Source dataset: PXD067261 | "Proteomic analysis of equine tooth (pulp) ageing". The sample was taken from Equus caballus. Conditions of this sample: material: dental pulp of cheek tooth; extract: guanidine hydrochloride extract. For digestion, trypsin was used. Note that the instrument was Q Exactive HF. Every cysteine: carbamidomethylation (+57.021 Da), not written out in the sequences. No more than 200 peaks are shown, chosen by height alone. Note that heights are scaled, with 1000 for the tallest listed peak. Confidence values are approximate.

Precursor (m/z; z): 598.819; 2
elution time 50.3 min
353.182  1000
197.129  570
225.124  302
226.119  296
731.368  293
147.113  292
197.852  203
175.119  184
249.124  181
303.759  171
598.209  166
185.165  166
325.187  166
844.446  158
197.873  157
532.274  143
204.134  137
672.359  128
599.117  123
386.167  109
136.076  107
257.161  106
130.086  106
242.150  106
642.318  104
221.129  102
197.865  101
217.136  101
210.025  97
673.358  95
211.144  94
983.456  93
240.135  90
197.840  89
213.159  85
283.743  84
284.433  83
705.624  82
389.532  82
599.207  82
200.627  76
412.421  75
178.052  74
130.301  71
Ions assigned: 130.09 is y1-NH3, 147.11 is y1, 197.13 is a2, 225.12 is b2, 242.15 is LQ internal, 257.16 is y2-H2O, 325.19 is a3, 353.18 is b3, 386.17 is AQDA internal, 532.27 is y5, 642.32 is y6-H2O, 731.37 is y7, 844.45 is y8
Call: [Gln->pyro-Glu]-QLQLAQDAAQK, very strong
PTMs: cyclisation to pyroglutamate on the N-terminus
Molecular formula: C51H85N15O18
Intensity explained: 48%
Cleavages seen: 5 of 10
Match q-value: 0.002
Neutral mass: 1195.623 Da